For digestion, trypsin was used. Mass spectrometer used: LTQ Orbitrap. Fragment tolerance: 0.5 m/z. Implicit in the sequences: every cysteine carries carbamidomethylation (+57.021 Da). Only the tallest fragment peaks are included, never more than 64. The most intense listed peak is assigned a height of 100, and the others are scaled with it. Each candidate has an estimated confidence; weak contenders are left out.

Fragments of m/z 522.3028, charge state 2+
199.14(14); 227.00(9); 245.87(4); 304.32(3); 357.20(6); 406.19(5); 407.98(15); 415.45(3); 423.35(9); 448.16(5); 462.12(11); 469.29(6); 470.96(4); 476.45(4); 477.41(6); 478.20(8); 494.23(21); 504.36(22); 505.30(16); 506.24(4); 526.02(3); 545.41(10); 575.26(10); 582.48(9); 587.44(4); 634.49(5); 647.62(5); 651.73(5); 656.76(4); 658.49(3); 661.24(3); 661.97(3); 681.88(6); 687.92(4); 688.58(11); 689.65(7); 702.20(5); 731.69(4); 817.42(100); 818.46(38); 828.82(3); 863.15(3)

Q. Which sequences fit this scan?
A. LIELLDEAK
Posterior probability: 99%

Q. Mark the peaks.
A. 462.12 [y(4)], 575.26 [y(5)], 688.58 [y(6)], 817.42 [y(7)], 227.00 [b(2)], 469.29 [b(4)], 582.48 [b(5)], 199.14 [a(2)], 818.46 [y(7) isotope]

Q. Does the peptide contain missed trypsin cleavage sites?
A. None.

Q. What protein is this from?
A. arginine--tRNA ligase (Os05g0163000, Q0DKH7), residues 415 to 423.

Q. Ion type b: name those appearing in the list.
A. b2, b4 and b5.

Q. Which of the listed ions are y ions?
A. y4, y5, y6 and y7.